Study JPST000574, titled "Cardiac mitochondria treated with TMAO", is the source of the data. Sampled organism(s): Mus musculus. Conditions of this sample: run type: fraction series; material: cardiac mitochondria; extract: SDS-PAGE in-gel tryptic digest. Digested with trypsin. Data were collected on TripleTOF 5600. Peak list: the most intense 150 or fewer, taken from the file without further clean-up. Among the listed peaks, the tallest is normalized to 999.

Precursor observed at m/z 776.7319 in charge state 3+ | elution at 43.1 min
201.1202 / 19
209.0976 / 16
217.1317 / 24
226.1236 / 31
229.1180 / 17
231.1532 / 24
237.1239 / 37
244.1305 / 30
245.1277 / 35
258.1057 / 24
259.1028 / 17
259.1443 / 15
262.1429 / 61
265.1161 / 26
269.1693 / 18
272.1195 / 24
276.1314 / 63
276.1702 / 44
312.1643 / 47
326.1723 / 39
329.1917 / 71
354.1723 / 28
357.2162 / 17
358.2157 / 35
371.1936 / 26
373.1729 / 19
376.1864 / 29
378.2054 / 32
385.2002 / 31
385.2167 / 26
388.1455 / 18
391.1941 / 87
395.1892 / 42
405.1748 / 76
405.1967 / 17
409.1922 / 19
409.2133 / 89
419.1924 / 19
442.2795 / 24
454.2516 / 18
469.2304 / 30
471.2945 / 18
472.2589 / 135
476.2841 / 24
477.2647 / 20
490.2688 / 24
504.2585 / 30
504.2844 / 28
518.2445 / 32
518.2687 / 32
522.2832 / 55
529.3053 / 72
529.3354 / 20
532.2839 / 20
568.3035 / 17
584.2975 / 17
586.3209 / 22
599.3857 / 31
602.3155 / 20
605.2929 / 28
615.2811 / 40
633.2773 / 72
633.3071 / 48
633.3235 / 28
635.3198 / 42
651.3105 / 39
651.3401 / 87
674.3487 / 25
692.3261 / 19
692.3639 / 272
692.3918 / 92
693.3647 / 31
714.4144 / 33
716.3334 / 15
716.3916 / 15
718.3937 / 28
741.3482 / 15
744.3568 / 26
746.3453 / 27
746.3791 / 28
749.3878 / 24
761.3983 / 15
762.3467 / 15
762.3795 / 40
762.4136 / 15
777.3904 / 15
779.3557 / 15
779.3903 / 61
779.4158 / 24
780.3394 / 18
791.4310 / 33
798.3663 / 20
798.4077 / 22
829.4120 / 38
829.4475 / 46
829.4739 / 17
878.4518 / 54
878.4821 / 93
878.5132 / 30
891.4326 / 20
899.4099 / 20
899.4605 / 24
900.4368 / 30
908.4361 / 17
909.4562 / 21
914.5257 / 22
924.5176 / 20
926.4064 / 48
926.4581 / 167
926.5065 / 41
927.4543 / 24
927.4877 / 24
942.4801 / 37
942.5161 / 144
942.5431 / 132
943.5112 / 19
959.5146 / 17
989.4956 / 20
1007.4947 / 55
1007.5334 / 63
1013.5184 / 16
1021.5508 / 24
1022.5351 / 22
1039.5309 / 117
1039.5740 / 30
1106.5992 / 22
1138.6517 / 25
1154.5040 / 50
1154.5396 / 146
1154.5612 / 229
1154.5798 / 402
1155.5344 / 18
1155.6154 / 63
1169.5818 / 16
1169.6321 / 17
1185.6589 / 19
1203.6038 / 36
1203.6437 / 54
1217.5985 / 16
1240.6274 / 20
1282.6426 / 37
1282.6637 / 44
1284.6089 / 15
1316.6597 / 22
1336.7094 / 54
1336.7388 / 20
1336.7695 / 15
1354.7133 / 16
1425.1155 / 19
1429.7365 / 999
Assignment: TYLVSGQPLEEVITYYPPMK
Match confidence: 90%
Error: -0.9 ppm; Share of listed intensity explained: 24%; Organism: Mus musculus
What each peak is: 472.2589: y4, 635.3198: y5, 798.3663: y6, 1240.6274: y10, 926.4581: y16^2+, 265.1161: b2, 378.2054: b3, 477.2647: b4, 749.3878: b7, 959.5146: b9, 1217.5985: b11, 1316.6597: b12, 1429.7365: b13, 829.4120: b8-17, 942.4801: b9-17, 237.1239: a2, 244.1305: internal-VSG, 469.2304: internal-PLEE